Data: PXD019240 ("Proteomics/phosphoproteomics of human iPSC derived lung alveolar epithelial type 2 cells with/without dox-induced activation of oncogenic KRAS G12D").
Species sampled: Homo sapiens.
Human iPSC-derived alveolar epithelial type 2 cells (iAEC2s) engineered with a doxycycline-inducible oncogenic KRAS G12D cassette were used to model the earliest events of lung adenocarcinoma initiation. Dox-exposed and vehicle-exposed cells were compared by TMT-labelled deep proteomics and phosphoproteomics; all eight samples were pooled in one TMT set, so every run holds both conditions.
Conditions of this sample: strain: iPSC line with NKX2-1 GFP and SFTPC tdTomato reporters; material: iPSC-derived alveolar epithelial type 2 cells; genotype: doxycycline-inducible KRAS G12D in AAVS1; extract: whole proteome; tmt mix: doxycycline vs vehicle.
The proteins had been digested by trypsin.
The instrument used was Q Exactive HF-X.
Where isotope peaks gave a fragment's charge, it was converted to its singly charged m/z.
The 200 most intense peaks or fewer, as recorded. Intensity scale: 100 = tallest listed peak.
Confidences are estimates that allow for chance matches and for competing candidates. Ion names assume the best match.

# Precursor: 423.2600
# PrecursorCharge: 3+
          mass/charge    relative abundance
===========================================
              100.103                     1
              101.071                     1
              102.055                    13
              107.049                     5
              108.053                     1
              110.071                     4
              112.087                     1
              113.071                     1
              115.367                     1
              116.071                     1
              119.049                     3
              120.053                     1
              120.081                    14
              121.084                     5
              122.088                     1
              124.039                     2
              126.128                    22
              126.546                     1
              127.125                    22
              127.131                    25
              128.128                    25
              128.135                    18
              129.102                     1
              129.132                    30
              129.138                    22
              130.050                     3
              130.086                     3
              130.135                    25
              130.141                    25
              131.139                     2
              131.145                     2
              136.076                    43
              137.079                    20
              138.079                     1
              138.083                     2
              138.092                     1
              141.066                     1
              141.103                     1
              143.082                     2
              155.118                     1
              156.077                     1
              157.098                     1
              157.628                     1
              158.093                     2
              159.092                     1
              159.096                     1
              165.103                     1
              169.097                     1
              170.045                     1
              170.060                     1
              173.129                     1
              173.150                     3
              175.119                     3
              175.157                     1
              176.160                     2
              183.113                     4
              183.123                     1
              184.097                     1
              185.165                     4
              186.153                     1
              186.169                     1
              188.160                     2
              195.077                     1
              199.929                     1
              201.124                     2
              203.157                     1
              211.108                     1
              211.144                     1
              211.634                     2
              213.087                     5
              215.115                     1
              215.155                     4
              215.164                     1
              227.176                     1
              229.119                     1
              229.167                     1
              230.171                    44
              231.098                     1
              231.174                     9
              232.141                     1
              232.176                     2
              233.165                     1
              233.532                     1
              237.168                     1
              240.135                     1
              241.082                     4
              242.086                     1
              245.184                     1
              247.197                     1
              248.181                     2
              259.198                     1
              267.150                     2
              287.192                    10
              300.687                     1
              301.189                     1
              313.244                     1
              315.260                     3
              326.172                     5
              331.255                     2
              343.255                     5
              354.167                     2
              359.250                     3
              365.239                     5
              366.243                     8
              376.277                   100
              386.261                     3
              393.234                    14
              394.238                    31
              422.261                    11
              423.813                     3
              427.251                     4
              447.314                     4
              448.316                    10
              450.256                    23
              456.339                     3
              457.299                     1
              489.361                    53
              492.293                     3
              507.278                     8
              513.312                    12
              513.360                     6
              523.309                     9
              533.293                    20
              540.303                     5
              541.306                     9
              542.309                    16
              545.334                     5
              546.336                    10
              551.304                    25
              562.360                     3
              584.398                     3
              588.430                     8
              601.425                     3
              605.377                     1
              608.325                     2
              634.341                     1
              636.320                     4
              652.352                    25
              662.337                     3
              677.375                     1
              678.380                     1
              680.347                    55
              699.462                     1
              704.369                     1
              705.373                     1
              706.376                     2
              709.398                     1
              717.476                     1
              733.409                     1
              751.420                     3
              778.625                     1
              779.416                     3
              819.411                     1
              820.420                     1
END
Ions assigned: 102.055 imm. E, 126.128 reporter, 127.125 reporter, 127.131 reporter, 128.128 reporter, 128.135 reporter, 129.132 reporter, 129.138 reporter, 130.135 reporter, 130.141 reporter, 131.139 reporter, 131.145 reporter, 136.076 imm. Y, 201.124 internal-EV-CO, 211.108 internal-EV-H2O, 213.087 internal-TE-H2O, 229.119 internal-EV, 230.171 tag ion, 231.098 internal-TE, 231.174 tag ion isotope, 232.176 tag ion 2nd isotope, 245.184 y(2)++, 259.198 a(1), 287.192 b(1), 359.250 y(1)-NH3, 376.277 y(1), 450.256 b(2), 489.361 y(2), 523.309 a(3), 533.293 b(3)-H2O, 551.304 b(3), 588.430 y(3), 652.352 a(4), 662.337 b(4)-H2O, 680.347 b(4), 699.462 y(4)-H2O, 717.476 y(4), 751.420 a(5), 779.416 b(5)
Call: [TMT6plex]-GYTEVLK[TMT6plex]
Reliability: high, 99%
Modifications: a TMT 6/10/11-plex tag on the N-terminus and a TMT 6/10/11-plex tag on K7; Elemental formula: C53[13C]8H100N10[15N]2O16; Error: -0.6 ppm; Matched intensity: 67%; Cleavages seen: 6 of 6; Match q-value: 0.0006; Protein: Protein phosphatase 1 regulatory subunit 12A (PPP1R12A, O14974); Residues: 210-216; Species: Homo sapiens; Observed mass: 1266.758 Da; Residues the ladder does not order: none